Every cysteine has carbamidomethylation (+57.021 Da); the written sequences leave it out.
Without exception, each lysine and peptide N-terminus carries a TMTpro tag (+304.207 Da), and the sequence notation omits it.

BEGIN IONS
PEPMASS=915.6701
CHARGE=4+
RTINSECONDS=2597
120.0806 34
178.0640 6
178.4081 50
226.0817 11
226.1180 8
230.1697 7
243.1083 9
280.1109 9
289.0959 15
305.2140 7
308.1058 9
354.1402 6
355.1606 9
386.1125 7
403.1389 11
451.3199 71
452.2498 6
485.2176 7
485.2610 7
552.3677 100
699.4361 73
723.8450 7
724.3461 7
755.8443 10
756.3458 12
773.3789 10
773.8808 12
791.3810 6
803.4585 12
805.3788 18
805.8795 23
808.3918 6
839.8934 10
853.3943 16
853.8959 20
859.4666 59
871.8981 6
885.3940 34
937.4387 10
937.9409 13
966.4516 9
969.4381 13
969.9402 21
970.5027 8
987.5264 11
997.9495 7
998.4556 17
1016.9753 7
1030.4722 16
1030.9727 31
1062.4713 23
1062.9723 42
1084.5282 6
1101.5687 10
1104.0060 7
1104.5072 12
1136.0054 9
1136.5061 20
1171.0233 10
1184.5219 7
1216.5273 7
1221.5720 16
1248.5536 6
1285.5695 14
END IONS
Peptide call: M[+15.9949]LM[+15.9949]FECHPQVCPAGEFCQNQCFTK
Certainty: secure
Elemental formula: C144[13C]14H241N37[15N]4O46S6; Calculated mass: 3658.6455 Da; Matched intensity: 69%; Bond coverage: 15 of 23; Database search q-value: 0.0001; Source protein: Histone-lysine N-methyltransferase NSD2 (NSD2, O96028); Species: Homo sapiens; Measured neutral mass: 3658.651 Da; Stretches of unproven order: L2-H7, P8-Q9, P12-A13, C17-Q18
Peak identities: {"120.0806": "imm. F", "226.1180": "int(PQ)", "243.1083": "int(QN)", "280.1109": "int(FC-CO)", "289.0959": "int(CQ)", "305.2140": "intact tag", "308.1058": "int(FC)", "355.1606": "int(PAGE)", "403.1389": "int(CQN)", "451.3199": "y1", "452.2498": "b1", "485.2176": "int(PQVC)", "485.2610": "y5-H2O++", "552.3677": "y2", "699.4361": "y3", "755.8443": "b9++", "756.3458": "b9++ 13C", "805.3788": "b10++", "805.8795": "b10++ 13C", "859.4666": "y4", "885.3940": "b11++", "937.4387": "y13-NH3++", "937.9409": "y13-NH3++ 13C", "969.4381": "b13++", "969.9402": "b13++ 13C", "970.5027": "y5-NH3", "987.5264": "y5", "997.9495": "b14++", "1062.4713": "b15++", "1062.9723": "b15++ 13C", "1101.5687": "y6", "1136.0054": "b16++", "1136.5061": "b16++ 13C", "1221.5720": "b7-CH4SO", "1285.5695": "b7"}

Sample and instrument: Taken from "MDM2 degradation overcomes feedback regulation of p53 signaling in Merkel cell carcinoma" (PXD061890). Species sampled: Homo sapiens. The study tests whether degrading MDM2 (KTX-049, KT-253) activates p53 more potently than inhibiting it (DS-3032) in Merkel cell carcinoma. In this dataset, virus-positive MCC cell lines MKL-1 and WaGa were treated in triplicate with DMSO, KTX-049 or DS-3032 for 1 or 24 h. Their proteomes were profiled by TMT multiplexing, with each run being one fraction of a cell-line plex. Proteins were cut into peptides with trypsin. The instrument in this experiment was Orbitrap Fusion Lumos; ions were fragmented by HCD.